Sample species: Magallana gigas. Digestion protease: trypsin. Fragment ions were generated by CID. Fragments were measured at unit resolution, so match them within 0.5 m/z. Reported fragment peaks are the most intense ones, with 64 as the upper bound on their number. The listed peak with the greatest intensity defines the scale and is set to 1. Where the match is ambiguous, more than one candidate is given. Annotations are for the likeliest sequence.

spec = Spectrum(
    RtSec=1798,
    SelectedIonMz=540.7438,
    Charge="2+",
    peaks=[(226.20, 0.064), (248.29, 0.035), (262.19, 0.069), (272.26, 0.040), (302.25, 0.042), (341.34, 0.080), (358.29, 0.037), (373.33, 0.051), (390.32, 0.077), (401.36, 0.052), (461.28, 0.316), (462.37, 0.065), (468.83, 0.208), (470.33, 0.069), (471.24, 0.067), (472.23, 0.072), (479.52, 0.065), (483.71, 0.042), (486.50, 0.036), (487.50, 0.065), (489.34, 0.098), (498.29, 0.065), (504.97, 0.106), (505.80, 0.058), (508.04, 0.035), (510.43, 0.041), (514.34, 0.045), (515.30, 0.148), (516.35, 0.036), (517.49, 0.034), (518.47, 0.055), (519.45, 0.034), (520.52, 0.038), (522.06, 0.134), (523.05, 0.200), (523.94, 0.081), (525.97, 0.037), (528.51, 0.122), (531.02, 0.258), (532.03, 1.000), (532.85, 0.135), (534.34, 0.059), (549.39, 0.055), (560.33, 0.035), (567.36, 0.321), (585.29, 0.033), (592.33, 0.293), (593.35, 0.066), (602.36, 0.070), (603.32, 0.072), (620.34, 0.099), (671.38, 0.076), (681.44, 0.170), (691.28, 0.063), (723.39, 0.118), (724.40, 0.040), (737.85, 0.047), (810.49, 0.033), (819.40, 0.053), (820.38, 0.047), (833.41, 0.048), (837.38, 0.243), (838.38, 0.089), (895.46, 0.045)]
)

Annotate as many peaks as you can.
y2 262.19
y3 390.32
y4 461.28
y5 592.33
y6 723.39
y7 837.38
y8^2+ 468.83
b4 358.29
b5 489.34
b6 620.34
b7 691.28
y3-NH3 373.33
b3-H2O 226.20
b5-NH3 472.23
b6-H2O 602.36
b6-NH3 603.32
precursor-H2O^2+ 532.03
y4 M+1 462.37
y5 M+1 593.35
y6 M+1 724.40
y7 M+1 838.38

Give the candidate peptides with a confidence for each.
GSVNMMAQDK (prob. 99%)

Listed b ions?
b4, b5, b6 and b7.

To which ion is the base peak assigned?
What appears at m/z 532.03 is precursor-H2O^2+, namely the whole peptide after loss of water.